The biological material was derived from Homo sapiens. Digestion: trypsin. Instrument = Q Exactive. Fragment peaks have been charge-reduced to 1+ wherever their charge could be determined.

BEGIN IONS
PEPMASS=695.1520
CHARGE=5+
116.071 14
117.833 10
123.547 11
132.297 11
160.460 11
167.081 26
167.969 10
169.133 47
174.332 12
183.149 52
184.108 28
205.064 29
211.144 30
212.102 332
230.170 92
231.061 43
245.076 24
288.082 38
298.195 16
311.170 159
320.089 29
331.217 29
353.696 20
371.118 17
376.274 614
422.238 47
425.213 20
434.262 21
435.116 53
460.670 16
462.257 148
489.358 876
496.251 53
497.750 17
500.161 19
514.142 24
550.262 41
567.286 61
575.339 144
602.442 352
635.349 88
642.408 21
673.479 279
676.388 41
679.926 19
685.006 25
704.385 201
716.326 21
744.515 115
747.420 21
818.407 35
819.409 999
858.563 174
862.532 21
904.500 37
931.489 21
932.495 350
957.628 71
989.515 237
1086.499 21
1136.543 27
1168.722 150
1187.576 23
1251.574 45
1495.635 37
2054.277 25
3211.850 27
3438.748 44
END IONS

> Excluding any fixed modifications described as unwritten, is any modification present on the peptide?
Yep: a TMT 6/10/11-plex tag on the N-terminus, oxidation on M8 and a TMT 6/10/11-plex tag on K28.

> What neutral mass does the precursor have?
3470.724 Da, calculated as (m/z − 1.00728) × 5.

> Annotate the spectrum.
mz,ion
376.274,y1
489.358,y2
602.442,y3
673.479,y4
744.515,y5
858.563,y6
957.628,y7
1168.722,y9
331.217,b1
462.257,b2
575.339,b3
704.385,b4
819.409,b5
932.495,b6
989.515,b7
1136.543,b8
1251.574,b9
1495.635,b11
1187.576,b9-CH4SO
434.262,a2
676.388,a4
904.500,a6
183.149,internal-PL-CO
184.108,internal-PN-CO
205.064,internal-GM(ox)
211.144,internal-PL
212.102,internal-PN
231.061,internal-DD
245.076,internal-ED
288.082,internal-GDD
311.170,internal-PNV
320.089,internal-GM(ox)D
422.238,internal-PLPN
425.213,internal-PNVN
435.116,internal-GM(ox)DD
496.251,internal-PNVNA
567.286,internal-PNVNAA
635.349,internal-PLPNVN
230.170,whole tag

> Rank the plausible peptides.
(tmt)-TMLEDLGM(ox)DDEGDDDPVPLPNVNAAILK(tmt), confident

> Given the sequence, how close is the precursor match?
Calc. m/z 695.1513, error +1.0 ppm.

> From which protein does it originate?
S-phase kinase-associated protein 1 (SKP1, P63208), residues 29 to 56.

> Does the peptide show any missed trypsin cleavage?
It has none.

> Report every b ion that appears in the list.
b1, b2, b3, b4, b5, b6, b7, b8, b9 and b11.